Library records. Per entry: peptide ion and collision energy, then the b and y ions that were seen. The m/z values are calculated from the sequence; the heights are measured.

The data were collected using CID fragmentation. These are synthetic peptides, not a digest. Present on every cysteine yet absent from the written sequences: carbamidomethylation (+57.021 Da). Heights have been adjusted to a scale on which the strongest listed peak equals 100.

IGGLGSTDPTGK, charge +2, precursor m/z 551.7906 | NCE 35
(171.113 5.0) b2
(204.134 2.0) y2
(228.134 17.0) b3
(305.182 1.0) y3
(341.218 15.0) b4
(353.174 2.0) y7++
(398.240 7.0) b5
(402.235 39.0) y4
(438.227 2.0) y9++
(466.738 15.0) y10++
(485.272 2.0) b6
(495.249 6.0) y11++
(517.262 10.0) y5
(586.320 1.0) b7
(618.309 18.0) y6
(701.346 27.0) b8
(705.341 24.0) y7
(762.363 100.0) y8
(875.447 6.0) y9
(899.447 3.0) b10
(932.468 12.0) y10
(989.490 12.0) y11

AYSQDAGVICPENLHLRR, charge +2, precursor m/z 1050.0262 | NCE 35
(581.363 1.0) y4
(597.812 1.0) y9++
(654.354 2.0) y10++
(694.447 1.0) y5
(703.888 1.0) y11++
(732.399 4.0) y12++
(767.917 100.0) y13++
(792.352 2.0) b8
(808.490 8.0) y6
(825.431 4.0) y14++
(905.436 2.0) b9
(932.976 3.0) y16++
(937.533 1.0) y7
(962.970 1.0) b17++
(1014.508 2.0) y17++
(1034.585 6.0) y8
(1194.616 2.0) y9
(1291.562 3.0) b12
(1307.700 1.0) y10
(1518.689 1.0) b14
(1655.748 1.0) b15
(1924.933 6.0) b17

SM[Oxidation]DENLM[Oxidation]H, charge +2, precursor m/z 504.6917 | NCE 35
(156.077 6.0) y1
(235.075 24.0) b2
(303.112 15.0) y2
(350.102 9.0) b3
(416.196 17.0) y3
(461.176 17.0) y7++
(479.144 8.0) b4
(530.239 21.0) y4
(593.187 4.0) b5
(659.282 15.0) y5
(706.271 5.0) b6
(774.309 100.0) y6
(853.307 3.0) b7

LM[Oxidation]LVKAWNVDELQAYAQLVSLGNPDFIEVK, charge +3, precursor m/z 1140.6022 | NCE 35
(375.224 3.0) y3
(473.279 2.0) b4
(488.308 4.0) y4
(601.374 1.0) b5
(635.376 5.0) y5
(672.411 1.0) b6
(714.881 2.0) b12++
(715.898 1.0) y13++
(778.911 3.0) b13++
(779.927 1.0) y14++
(814.429 3.0) b14++
(815.446 2.0) y15++
(847.456 41.0) y7
(858.491 4.0) b7
(895.961 2.0) b15++
(896.978 4.0) y16++
(931.479 3.0) b16++
(932.496 2.0) y17++
(961.499 40.0) y8
(972.534 4.0) b8
(995.509 5.0) b17++
(996.525 4.0) y18++
(1018.520 100.0) y9
(1052.051 18.0) b18++
(1053.068 11.0) y19++
(1071.602 4.0) b9
(1101.585 27.0) b19++
(1117.589 5.0) y20++
(1131.604 7.0) y10
(1175.102 2.0) y21++
(1186.629 3.0) b10
(1201.643 38.0) b21++
(1218.636 34.0) y11
(1230.154 11.0) b22++
(1281.658 3.0) y23++
(1287.175 46.0) b23++
(1315.672 4.0) b11
(1317.705 11.0) y12
(1335.702 1.0) b24++
(1374.698 3.0) y24++
(1393.215 4.0) b25++
(1428.755 5.0) b12
(1430.789 3.0) y13
(1466.749 8.0) b26++
(1474.264 1.0) y26++
(1523.798 21.0) y27++
(1556.814 2.0) b13
(1558.848 2.0) y14
(1580.340 2.0) y28++
(1587.813 7.0) b28++
(1627.851 2.0) b14
(1629.885 4.0) y15
(1637.347 13.0) b29++
(1653.858 2.0) y29++
(1792.948 1.0) y16
(1861.952 1.0) b16

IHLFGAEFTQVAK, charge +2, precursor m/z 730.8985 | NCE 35
(251.150 44.0) b2
(317.218 2.0) y3
(347.200 1.0) y6++
(364.234 55.0) b3
(445.277 4.0) y4
(511.303 14.0) b4
(546.325 6.0) y5
(568.324 11.0) b5
(605.827 1.0) y11++
(622.327 2.0) b11++
(639.361 12.0) b6
(674.356 45.0) y12++
(693.393 11.0) y6
(768.404 9.0) b7
(822.436 14.0) y7
(893.473 11.0) y8
(915.472 5.0) b8
(950.494 58.0) y9
(1016.520 5.0) b9
(1097.563 82.0) y10
(1144.579 4.0) b10
(1210.647 100.0) y11
(1243.647 8.0) b11
(1314.684 6.0) b12

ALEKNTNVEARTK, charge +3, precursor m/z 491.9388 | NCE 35
(147.113 1.1) y1
(185.128 16.7) b2
(238.153 5.6) y4++
(248.160 2.2) y2
(302.674 6.7) y5++
(314.171 3.3) b3
(329.182 2.2) b6++
(352.208 12.2) y6++
(386.203 17.8) b7++
(404.262 10.0) y3
(409.230 7.8) y7++
(435.738 28.9) b8++
(442.266 4.4) b4
(459.754 16.7) y8++
(475.299 41.1) y4
(500.259 2.2) b9++
(516.775 11.1) y9++
(535.777 2.2) b10++
(556.309 4.4) b5
(580.823 45.6) y10++
(604.341 85.5) y5
(613.828 5.6) b11++
(645.344 100.0) y11++
(657.357 7.8) b6
(664.352 22.2) b12++
(701.886 15.6) y12++
(703.410 25.6) y6
(771.400 28.9) b7
(817.453 2.2) y7
(870.468 6.7) b8
(999.511 1.1) b9
(1032.543 1.1) y9

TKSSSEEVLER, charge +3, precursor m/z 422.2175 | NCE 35
(159.095 1.0) b3++
(175.119 47.5) y1
(209.126 23.2) y3++
(230.150 25.2) b2
(246.127 13.1) b5++
(258.661 49.5) y4++
(304.162 84.9) y2
(310.648 51.5) b6++
(317.182 3.0) b3
(323.182 17.2) y5++
(375.169 100.0) b7++
(387.703 8.1) y6++
(404.214 27.3) b4
(417.246 81.8) y3
(431.219 3.0) y7++
(474.735 2.0) y8++
(481.245 40.4) b9++
(491.246 12.1) b5
(516.314 84.9) y4
(518.251 18.2) y9++
(545.767 12.1) b10++
(582.299 5.1) y10++
(620.289 33.3) b6
(645.357 34.4) y5
(749.331 47.5) b7
(774.399 1.0) y6
(848.400 13.1) b8
(861.431 1.0) y7